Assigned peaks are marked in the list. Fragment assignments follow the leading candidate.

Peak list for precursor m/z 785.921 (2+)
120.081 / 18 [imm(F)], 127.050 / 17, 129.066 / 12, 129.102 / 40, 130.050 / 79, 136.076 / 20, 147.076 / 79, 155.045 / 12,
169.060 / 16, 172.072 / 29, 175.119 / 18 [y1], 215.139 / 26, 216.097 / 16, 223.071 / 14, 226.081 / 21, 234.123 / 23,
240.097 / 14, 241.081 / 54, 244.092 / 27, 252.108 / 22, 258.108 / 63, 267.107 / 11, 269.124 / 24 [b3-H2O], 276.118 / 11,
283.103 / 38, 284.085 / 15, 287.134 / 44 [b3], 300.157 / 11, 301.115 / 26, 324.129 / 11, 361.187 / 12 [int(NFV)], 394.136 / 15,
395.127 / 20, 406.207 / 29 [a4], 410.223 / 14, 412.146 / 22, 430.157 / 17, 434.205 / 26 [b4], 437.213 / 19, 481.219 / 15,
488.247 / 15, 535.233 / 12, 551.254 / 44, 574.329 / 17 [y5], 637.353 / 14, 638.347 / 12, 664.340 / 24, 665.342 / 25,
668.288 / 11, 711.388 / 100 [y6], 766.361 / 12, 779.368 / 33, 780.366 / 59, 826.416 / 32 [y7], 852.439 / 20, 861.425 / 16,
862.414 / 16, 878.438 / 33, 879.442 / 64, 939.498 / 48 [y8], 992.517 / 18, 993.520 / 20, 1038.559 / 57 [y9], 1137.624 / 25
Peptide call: ATNFVVIDHGQTLR (confidence 99%)
Share of listed intensity explained: 25%; Measured neutral mass: 1569.827 Da; Cleavage: one end was not made by the enzyme

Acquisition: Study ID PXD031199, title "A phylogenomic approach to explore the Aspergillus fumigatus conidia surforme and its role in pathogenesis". Sample conditions: material: conidial surface peptides (trypsin shaving); medium: potato dextrose agar. The digestion used trypsin. The data come from Q Exactive HF.